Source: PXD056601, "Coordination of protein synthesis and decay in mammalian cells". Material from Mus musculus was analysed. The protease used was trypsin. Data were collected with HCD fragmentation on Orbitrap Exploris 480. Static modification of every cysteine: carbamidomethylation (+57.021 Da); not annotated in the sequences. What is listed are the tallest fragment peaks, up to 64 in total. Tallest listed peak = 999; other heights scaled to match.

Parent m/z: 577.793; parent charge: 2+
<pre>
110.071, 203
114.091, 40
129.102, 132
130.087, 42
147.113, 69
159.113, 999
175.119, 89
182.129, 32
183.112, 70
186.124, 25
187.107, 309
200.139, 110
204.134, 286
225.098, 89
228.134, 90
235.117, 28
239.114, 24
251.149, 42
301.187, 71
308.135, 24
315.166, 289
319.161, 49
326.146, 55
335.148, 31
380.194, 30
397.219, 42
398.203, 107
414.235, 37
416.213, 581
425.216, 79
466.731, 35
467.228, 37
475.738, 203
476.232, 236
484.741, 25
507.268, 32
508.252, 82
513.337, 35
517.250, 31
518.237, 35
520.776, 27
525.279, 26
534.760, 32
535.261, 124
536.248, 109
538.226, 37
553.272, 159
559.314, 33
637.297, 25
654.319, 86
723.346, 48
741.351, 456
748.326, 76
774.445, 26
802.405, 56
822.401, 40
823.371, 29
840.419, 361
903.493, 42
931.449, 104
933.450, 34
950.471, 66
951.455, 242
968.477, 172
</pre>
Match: SVQVSTHPDGK - 0.99
Formula: C48H79N15O18
Theoretical neutral mass: 1153.5728 Da
Backbone bonds with an ion: 9 of 10
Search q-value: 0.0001
From protein: Elongator complex protein 1 (Elp1, Q7TT37)
Position in protein: 805-815
Organism: Mus musculus
Precursor neutral mass: 1153.571 Da
Interpreted peaks: 147.113 = y1 | 204.134 = y2 | 319.161 = y3 | 416.213 = y4 | 553.272 = y5 | 654.319 = y6 | 741.351 = y7 | 840.419 = y8 | 968.477 = y9 | 484.741 = y9++ | 187.107 = b2 | 315.166 = b3 | 414.235 = b4 | 951.455 = b9 | 476.232 = b9++ | 129.102 = y1-H2O | 130.087 = y1-NH3 | 186.124 = y2-H2O | 398.203 = y4-H2O | 535.261 = y5-H2O | 536.248 = y5-NH3 | 637.297 = y6-NH3 | 723.346 = y7-H2O | 822.401 = y8-H2O | 950.471 = y9-H2O | 475.738 = y9-H2O++ | 933.450 = b9-H2O | 467.228 = b9-H2O++ | 159.113 = a2 | 200.139 = internal VQ-CO | 228.134 = internal VQ | 235.117 = internal HP | 239.114 = internal TH | 308.135 = internal STH-H2O | 326.146 = internal STH | 425.216 = internal VSTH | 110.071 = imm H